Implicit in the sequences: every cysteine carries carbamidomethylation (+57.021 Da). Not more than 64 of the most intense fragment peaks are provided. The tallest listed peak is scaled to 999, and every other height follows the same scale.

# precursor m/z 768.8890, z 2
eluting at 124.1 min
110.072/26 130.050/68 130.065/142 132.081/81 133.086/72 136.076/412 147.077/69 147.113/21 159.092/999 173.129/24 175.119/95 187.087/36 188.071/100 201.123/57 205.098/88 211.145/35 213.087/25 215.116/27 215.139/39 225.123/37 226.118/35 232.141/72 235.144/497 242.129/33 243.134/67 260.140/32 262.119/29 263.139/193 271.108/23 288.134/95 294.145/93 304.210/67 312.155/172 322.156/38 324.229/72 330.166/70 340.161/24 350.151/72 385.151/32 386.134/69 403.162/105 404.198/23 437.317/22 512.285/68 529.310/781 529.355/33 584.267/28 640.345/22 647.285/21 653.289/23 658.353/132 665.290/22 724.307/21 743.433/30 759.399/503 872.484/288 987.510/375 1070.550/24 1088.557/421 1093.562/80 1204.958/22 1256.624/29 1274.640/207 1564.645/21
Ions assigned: {"y1": 175.119, "y2": 232.141, "y5": 529.310, "y6": 658.353, "y7": 759.399, "y8": 872.484, "y9": 987.510, "y10": 1088.557, "y11": 1274.640, "b2": 263.139, "b5": 665.290, "y2-NH3": 215.116, "y5-NH3": 512.285, "y6-H2O": 640.345, "y10-H2O": 1070.550, "y11-H2O": 1256.624, "b5-H2O": 647.285, "a2": 235.144, "internal SI-CO": 173.129, "internal SI": 201.123, "internal IT": 215.139, "internal WT-CO": 260.140, "internal WT": 288.134, "internal TDI-H2O": 312.155, "internal YW-CO": 322.156, "internal TDI": 330.166, "internal YW": 350.151, "internal WTD-H2O": 385.151, "internal WTD": 403.162, "immonium Y": 136.076, "immonium W": 159.092}
Call: VYWTDITEPSIGR
Confidence: 99%
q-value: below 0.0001 | From protein: Nidogen-1 (NID1, P14543) | Measured neutral mass: 1535.763 Da | Termini: one end was not made by the enzyme

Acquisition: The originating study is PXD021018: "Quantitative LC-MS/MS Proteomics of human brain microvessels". The origin of the sample is Homo sapiens. Conditions of this sample: material: brain microvessels; extract: tryptic peptides (FASP). Digestion protease: trypsin. The peptide ions were fragmented by HCD; the mass spectrometer was Q Exactive HF.